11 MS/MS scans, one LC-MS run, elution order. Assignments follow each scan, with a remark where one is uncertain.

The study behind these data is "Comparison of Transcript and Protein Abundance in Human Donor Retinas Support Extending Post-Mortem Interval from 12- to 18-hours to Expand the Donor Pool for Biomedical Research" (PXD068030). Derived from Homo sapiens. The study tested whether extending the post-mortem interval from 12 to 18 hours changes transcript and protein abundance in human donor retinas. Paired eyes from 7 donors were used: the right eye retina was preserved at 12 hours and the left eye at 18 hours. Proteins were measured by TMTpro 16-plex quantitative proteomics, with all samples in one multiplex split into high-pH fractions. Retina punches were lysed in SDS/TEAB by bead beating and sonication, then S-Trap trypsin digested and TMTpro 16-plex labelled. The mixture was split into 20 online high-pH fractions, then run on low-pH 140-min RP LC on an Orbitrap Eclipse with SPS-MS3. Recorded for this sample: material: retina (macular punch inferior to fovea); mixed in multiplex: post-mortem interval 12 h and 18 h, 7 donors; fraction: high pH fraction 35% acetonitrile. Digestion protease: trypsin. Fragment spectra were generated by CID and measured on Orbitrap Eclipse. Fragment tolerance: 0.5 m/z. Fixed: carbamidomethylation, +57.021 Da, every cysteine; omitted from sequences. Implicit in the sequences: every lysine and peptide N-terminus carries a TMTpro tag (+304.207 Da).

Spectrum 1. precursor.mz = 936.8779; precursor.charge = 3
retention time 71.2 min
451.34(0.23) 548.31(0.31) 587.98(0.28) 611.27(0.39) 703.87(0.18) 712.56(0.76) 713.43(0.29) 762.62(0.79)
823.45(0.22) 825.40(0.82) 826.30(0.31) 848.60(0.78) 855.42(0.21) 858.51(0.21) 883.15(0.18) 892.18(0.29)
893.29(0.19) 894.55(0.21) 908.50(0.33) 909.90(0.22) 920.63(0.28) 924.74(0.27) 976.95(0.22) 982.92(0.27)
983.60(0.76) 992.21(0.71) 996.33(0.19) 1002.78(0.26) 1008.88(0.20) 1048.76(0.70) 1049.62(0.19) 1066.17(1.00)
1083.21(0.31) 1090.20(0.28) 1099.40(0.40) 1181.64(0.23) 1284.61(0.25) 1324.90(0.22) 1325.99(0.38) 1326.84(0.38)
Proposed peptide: NKPLISYVGDSTVLTCK picked at isotope +1
Estimated confidence: 0.99
Modifications: only the fixed ones | Matched intensity: 49% | Neutral mass: 2807.612 Da (M+1 peak) | Order not fixed by the main ion series: N1-I5, S6-V8, G9-D10, T12-V13
Annotated peaks:
mz,ion
825.40,y4
762.62,b8 2+
848.60,b10 2+
992.21,b13 2+
1048.76,b14 2+
1099.40,b15 2+
611.27,y2
826.30,y4 13C
892.18,b11 2+
1090.20,b15-H2O 2+
587.98,b5 2+
920.63,a3
982.92,b13-H2O 2+
1284.61,y9
451.34,y1
823.45,a2
883.15,b11-H2O 2+

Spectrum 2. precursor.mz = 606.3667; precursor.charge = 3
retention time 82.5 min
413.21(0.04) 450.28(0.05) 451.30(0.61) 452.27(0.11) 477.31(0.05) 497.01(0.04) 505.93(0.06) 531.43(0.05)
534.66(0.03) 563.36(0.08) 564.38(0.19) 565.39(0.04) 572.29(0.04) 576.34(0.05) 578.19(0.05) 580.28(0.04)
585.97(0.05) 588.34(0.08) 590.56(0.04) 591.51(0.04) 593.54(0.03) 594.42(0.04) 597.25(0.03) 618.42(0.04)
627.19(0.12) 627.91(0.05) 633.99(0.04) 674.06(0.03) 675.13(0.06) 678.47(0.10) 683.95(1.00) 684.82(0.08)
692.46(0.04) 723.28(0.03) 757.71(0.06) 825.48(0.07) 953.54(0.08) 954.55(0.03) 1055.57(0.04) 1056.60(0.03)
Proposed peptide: IIFFQGDQLK
Estimated confidence: 0.99
Modifications: only the fixed ones | Matched intensity: 70% | Neutral mass: 1816.078 Da | Order not fixed by the main ion series: I1-I2
Annotated peaks:
mz,ion
683.95,b9 2+
451.30,y1
564.38,y2
627.19,b8 2+
452.27,y1 13C
678.47,b3
953.54,b5
563.36,b7 2+
825.48,b4
505.93,b6 2+
531.43,b2
477.31,b5 2+
692.46,y3
565.39,y2 13C
954.55,b5 13C

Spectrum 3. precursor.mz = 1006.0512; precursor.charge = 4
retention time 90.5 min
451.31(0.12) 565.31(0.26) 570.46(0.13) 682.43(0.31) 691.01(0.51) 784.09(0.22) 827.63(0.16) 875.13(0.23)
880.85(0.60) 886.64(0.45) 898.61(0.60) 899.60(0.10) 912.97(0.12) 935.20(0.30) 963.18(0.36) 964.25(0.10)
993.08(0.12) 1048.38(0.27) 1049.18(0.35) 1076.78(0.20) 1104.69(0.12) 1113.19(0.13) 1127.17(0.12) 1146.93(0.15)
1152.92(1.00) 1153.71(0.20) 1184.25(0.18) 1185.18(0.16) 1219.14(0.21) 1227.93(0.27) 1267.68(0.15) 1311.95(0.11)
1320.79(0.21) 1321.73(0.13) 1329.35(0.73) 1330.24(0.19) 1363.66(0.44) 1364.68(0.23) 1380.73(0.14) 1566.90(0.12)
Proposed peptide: LLTGSSYLQLWSNTNLEKPTEDENLNK picked at isotope +1
Estimated confidence: 0.90
Modifications: only the fixed ones | Matched intensity: 62% | Neutral mass: 4020.176 Da (M+1 peak) | Order not fixed by the main ion series: L1-L8, N15-L16, P19-L25
Annotated peaks:
mz,ion
1329.35,b18 2+
898.61,y10 2+
880.85,y17 3+
691.01,b10 2+
1363.66,y9
963.18,y11 2+
682.43,y9 2+
935.20,b14 2+
1048.38,b16 2+
1227.93,y16 2+
565.31,y2
1364.68,y9 13C
1219.14,y16-NH3 2+ or y16-H2O 2+
1076.78,y13 2+
1184.25,y15 2+
827.63,b12 2+
1267.68,b9
1380.73,b10
570.46,b8 2+
1113.19,b17 2+
1566.90,b11
1127.17,y14 2+
451.31,y1

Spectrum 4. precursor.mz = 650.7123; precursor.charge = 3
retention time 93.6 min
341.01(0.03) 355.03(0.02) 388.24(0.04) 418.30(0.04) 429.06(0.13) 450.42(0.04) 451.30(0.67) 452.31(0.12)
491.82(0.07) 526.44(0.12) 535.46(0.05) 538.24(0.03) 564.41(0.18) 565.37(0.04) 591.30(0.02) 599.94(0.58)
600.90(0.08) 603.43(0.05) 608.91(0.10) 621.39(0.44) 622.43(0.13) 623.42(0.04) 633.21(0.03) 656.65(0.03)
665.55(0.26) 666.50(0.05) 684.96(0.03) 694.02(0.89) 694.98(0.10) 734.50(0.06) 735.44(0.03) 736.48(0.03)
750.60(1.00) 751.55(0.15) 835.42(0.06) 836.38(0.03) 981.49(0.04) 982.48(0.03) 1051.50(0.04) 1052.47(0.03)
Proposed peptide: ESNTVFSFLGLK
Estimated confidence: 0.99
Modifications: only the fixed ones | Matched intensity: 84% | Neutral mass: 1949.115 Da | Order not fixed by the main ion series: E1-V5
Annotated peaks:
mz,ion
750.60,b11 2+
694.02,b10 2+
451.30,y1
599.94,b8-H2O 2+
621.39,y3
665.55,b9 2+
564.41,y2
622.43,y3 13C
526.44,b7-H2O 2+
452.31,y1 13C
608.91,b8 2+
491.82,b6 2+
835.42,b5
734.50,y4
603.43,y3-H2O
535.46,b7 2+
1051.50,b7-H2O
565.37,y2 13C
684.96,b10-H2O 2+
735.44,y4 13C
836.38,b5 13C

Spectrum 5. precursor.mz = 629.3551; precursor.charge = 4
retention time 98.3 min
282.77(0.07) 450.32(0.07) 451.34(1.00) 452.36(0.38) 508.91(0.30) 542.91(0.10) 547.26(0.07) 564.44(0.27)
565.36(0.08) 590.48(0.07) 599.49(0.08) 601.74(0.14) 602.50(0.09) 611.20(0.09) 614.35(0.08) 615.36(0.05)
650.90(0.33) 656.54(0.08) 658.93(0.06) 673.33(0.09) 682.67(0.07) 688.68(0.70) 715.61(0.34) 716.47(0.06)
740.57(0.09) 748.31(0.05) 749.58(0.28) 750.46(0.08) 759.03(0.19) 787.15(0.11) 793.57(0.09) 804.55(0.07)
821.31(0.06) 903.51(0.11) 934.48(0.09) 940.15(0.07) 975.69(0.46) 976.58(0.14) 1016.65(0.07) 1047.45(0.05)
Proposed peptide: ELVTGVLWNLSSCDALK picked at isotope +1
Estimated confidence: 0.99
Modifications: only the fixed ones | Matched intensity: 68% | Neutral mass: 2513.391 Da (M+1 peak) | Order not fixed by the main ion series: E1-L2, T4-G5, S12-D14
Annotated peaks:
mz,ion
451.34,y1
975.69,b15 2+
452.36,y1 13C
715.61,b10 2+
508.91,b7 2+
749.58,y10 2+
564.44,y2
759.03,b11 2+
601.74,b8 2+
903.51,b6
542.91,y7 2+
793.57,b12-H2O 2+
934.48,y14 2+
740.57,y10-H2O 2+
599.49,y8 2+
656.54,y9 2+
565.36,y2 13C
590.48,y8-H2O 2+
282.77,y2 2+
940.15,b14 2+
1016.65,b7
804.55,b5
547.26,b2
658.93,b9 2+

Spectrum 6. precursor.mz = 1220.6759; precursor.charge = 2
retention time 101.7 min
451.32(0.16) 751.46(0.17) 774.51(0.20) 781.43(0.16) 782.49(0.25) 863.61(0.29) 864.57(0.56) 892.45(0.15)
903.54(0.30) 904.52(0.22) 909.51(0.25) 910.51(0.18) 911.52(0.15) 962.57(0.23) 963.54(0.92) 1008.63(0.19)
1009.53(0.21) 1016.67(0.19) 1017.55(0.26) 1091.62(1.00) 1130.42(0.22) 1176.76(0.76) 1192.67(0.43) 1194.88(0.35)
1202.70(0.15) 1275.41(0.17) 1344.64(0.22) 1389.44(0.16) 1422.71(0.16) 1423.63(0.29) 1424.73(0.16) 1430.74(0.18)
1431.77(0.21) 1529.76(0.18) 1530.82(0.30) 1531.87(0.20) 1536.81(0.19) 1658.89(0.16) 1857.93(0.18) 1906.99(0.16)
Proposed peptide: LDLQEINN[+0.9840]WVQAQMK picked at isotope +1
Estimated confidence: 0.55
Other candidates: LDLQEINNWVQAQMK picked at isotope +2 [0.35]
Neutral mass: 2439.337 Da (M+1 peak)
Annotated peaks (best match):
mz,ion
1194.88,y7
903.54,b5
1530.82,b10
1423.63,y9
909.51,y5
904.52,b5 13C
1431.77,b9
774.51,b4
1531.87,b10 13C
1536.81,y10
1016.67,b6
1008.63,y6
910.51,y5 13C
1857.93,b13
781.43,y4
1658.89,b11
1906.99,y13
1424.73,y9 13C
451.32,y1
892.45,y5-NH3

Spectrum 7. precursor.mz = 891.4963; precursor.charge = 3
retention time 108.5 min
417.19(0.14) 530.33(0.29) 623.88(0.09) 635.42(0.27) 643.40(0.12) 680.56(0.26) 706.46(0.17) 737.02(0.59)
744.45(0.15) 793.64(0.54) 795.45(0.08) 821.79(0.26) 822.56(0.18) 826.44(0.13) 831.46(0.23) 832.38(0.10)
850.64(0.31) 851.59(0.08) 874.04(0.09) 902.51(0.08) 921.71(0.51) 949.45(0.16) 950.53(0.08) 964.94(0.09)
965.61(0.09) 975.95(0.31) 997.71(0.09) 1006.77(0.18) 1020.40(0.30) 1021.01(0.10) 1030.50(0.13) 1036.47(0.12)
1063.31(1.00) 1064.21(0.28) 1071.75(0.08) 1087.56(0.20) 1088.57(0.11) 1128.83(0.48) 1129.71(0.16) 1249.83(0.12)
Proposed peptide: N[+0.9840]AQMAQSPILLLGGAASTLLQNR
Estimated confidence: 0.70
Other candidates: NAQMAQ[+0.9840]SPILLLGGAASTLLQNR [0.15]; NAQ[+0.9840]MAQSPILLLGGAASTLLQNR [0.10]
Neutral mass: 2671.467 Da
Annotated peaks (best match):
mz,ion
1063.31,b19-H2O 2+
737.02,b11 2+
793.64,b12 2+
921.71,b16 2+
1128.83,b20 2+
850.64,b14 2+
530.33,y4
831.46,y7
1087.56,y11
1006.77,b18-H2O 2+
949.45,b6
744.45,y6
417.19,y3
1030.50,y10
1249.83,b22 2+
643.40,y5
1036.47,b7
1088.57,y11 13C
832.38,y7 13C
964.94,b17 2+
902.51,y8
950.53,b6 13C

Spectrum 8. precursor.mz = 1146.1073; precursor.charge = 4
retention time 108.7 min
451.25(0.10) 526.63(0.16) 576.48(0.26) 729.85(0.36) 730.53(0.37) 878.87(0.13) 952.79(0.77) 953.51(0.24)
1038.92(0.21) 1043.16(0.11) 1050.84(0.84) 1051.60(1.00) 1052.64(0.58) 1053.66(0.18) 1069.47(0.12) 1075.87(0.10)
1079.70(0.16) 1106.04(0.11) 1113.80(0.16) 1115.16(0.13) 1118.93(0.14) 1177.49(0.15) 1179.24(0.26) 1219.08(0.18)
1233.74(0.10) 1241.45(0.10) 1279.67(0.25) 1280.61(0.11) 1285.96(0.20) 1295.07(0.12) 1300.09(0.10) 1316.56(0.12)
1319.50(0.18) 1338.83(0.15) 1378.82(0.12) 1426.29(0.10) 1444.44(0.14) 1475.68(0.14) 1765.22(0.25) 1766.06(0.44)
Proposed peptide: KNNWPPLPSNFPVGPCFYQDFSVDIPVEFQK picked at isotope +2
Estimated confidence: 0.90
Modifications: only the fixed ones | Matched intensity: 57% | Neutral mass: 4580.400 Da (M+2 peak) | Order not fixed by the main ion series: K1-W4, P5-L7, P8-N10, P12-V13, G14-S22, D24-I25, P26-Q30
Annotated peaks:
mz,ion
1051.60,y6
1050.84,b13 2+
952.79,b11 2+
1052.64,y6 13C
729.85,b7 2+
576.48,b4 2+
1279.67,y8
1765.22,b25 2+
526.63,y6 2+
1338.83,y20 2+
1118.93,b15-H2O 2+
1475.68,b20-H2O 2+ or b20-NH3 2+
878.87,b10 2+
1378.82,y9
1280.61,y8 13C
451.25,y1

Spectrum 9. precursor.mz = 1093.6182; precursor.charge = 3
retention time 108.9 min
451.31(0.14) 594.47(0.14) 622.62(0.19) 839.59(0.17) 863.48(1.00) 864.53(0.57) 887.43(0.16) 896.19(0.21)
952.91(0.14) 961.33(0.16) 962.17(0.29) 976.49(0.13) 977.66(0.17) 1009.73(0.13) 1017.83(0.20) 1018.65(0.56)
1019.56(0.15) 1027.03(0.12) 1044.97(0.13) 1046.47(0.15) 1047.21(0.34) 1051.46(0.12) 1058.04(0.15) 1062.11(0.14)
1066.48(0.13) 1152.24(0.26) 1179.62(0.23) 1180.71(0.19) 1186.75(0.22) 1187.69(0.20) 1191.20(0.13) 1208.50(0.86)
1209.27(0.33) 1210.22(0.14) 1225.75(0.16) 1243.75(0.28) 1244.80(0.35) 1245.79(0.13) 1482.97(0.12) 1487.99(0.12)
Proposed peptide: LGTFLQTNPTGNEIMIGPLLPDISK picked at isotope +1
Estimated confidence: 0.85
Modifications: only the fixed ones | Matched intensity: 52% | Neutral mass: 3277.833 Da (M+1 peak) | Order not fixed by the main ion series: L1-N8, P9-E13, P18-L19, P21-S24
Annotated peaks:
mz,ion
863.48,y5
1208.50,b20 2+
864.53,y5 13C
1243.75,y9
1179.62,b8
1186.75,y8
896.19,b14 2+
1187.69,y8 13C
622.62,y9 2+
1180.71,b8 13C
839.59,b13 2+
1225.75,y9-H2O
961.33,b15 2+
1046.47,b17 2+
451.31,y1
976.49,y6
1487.99,y11

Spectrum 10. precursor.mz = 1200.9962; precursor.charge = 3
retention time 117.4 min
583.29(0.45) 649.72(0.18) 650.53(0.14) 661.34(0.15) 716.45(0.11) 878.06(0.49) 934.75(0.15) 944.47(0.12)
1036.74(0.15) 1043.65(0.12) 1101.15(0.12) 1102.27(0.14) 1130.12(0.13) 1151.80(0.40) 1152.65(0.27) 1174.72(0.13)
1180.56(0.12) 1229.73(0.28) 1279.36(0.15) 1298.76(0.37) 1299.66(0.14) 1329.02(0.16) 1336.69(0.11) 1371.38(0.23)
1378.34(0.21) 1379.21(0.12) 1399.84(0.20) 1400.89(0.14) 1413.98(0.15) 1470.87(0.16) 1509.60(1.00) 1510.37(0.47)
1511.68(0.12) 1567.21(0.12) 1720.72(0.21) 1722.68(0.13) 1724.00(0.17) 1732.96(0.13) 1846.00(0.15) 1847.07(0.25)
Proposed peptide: YDPSVKPPFDIGFEGIGEVVALGLSASAR picked at isotope +1
Estimated confidence: 0.90
Modifications: only the fixed ones | Matched intensity: 63% | Neutral mass: 3599.967 Da (M+1 peak) | Order not fixed by the main ion series: P3-K6, P7-D10, G12-F13, G15-I16, G17-E18, G23-R29
Annotated peaks:
mz,ion
1509.60,y27 2+
878.06,b10 2+
583.29,b2
1151.80,y23 2+
1298.76,b6
1229.73,y13
1378.34,b20 2+
1399.84,y15
1329.02,b19 2+
1279.36,b18 2+
661.34,y7
934.75,b11 2+
1413.98,b21 2+
1036.74,b13 2+
1846.00,y19
1299.66,b6 13C
1400.89,y15 13C
1732.96,y18
944.47,y10
1101.15,b14 2+
1567.21,y28 2+
1043.65,y11

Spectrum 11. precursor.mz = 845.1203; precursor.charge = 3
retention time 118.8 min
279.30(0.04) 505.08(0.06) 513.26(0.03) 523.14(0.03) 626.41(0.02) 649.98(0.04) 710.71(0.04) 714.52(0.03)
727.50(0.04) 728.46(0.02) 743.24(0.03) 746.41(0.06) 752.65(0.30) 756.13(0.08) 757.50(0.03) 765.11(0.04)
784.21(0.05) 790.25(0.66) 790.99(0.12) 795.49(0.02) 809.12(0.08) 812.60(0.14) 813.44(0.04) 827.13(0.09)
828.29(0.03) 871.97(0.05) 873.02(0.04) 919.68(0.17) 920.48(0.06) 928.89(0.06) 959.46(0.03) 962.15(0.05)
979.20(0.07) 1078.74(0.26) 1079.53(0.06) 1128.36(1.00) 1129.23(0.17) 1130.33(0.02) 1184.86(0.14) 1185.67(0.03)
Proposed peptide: LDTLCDLYETLTITQAVIF
Estimated confidence: 0.60
Neutral mass: 2532.339 Da
Annotated peaks:
mz,ion
1128.36,b17 2+
1078.74,b16 2+
919.68,b13-H2O 2+
812.60,b11-H2O 2+
1184.86,b18 2+
756.13,b10-H2O 2+
979.20,b14 2+
871.97,b12 2+
765.11,b10 2+
279.30,y2
714.52,b9 2+